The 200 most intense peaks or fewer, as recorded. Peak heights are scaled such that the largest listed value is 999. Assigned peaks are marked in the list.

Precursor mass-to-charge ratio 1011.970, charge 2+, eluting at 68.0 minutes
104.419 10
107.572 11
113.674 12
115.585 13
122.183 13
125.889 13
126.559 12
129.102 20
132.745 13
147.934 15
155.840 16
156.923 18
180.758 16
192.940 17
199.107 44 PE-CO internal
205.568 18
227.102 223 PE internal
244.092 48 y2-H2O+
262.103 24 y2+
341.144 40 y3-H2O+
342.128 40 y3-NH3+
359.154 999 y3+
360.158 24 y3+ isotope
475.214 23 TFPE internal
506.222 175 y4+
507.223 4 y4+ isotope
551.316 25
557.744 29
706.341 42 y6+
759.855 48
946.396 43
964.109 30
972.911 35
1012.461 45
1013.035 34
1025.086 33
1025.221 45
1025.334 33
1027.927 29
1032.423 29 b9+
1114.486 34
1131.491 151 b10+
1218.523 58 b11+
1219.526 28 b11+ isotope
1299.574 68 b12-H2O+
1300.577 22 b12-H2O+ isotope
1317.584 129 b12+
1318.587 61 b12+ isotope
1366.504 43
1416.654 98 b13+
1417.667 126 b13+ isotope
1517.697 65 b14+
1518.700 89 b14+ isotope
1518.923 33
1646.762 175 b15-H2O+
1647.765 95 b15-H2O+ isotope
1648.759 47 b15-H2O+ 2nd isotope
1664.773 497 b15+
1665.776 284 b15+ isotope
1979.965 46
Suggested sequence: SPKDDTWDSVSVVTFPEN
Assignment confidence: strong
Calculated monoisotopic mass: 2021.9218 Da
Matched intensity: 82%
Bonds covered: 8 of 17
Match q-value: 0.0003
Protein's organism: Bos taurus
Neutral mass: 2021.925 Da
Order not shown by the fragments: S1-S9, E17-N18

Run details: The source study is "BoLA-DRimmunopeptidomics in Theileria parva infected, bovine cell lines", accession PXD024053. The sample material stems from Bos taurus. These are peptides measured without any protease digest.